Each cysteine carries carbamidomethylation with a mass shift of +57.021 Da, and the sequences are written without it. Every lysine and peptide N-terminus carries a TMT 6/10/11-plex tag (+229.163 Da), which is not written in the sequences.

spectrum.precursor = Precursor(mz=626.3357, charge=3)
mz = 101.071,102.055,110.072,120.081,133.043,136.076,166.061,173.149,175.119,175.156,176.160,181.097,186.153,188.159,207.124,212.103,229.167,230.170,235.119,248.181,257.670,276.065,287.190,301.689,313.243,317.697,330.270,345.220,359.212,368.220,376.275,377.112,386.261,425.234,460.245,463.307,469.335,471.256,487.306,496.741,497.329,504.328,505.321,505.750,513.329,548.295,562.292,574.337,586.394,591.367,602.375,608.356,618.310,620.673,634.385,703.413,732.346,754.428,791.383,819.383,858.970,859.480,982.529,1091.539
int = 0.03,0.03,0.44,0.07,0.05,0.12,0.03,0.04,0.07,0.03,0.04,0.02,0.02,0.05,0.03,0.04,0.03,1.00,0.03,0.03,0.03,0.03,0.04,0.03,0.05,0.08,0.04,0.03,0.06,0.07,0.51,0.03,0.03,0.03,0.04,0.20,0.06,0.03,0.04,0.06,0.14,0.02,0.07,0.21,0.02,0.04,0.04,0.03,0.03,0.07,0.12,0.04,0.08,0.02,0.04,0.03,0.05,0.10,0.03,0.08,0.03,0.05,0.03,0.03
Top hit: GPLHTCDIYQSK - confident, 99%
Theoretical neutral mass: 1875.9919 Da
Precursor error: -3.5 ppm
Matched intensity: 67%
Labelled peaks: y1 at 376.275 | y2 at 463.307 | y3 at 591.367 | y4 at 754.428 | y6 at 982.529 | b1 at 287.190 | b3 at 497.329 | b4 at 634.385 | b4++ at 317.697 | b5++ at 368.220 | b7++ at 505.750 | b8++ at 562.292 | y3-NH3 at 574.337 | b5-H2O++ at 359.212 | b7-H2O++ at 496.741 | a3 at 469.335 | int(CD) at 276.065 | int(TCD) at 377.112 | imm Q at 101.071 | imm H at 110.072 | imm C(cam) at 133.043 | imm Y at 136.076 | intact tag at 230.170

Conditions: Organism of origin: Canis lupus familiaris. Sample details: material: cerebrospinal fluid. The peptides result from digestion with trypsin. For these measurements the instrument was Q Exactive Plus.